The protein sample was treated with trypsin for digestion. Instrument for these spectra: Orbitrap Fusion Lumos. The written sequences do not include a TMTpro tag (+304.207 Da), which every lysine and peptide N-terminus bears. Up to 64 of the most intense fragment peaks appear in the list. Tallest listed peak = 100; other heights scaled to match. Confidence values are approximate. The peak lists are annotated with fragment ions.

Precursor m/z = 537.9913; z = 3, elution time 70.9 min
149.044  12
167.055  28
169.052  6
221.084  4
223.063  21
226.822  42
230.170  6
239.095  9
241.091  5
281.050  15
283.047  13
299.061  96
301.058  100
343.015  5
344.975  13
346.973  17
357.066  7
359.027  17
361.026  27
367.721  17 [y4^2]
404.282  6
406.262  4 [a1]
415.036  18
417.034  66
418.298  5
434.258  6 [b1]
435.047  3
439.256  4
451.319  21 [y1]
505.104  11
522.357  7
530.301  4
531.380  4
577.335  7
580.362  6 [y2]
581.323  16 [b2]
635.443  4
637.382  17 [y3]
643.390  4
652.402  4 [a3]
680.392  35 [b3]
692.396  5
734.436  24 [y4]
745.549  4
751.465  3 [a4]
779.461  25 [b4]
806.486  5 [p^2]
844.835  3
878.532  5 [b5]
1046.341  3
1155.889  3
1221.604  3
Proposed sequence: EFVVVPGEK (0.99)
Mods: only the fixed ones; Theoretical neutral mass: 1610.9529 Da; Matched intensity: 24%; Bond coverage: 8 of 8; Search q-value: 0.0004; Observed mass: 1610.952 Da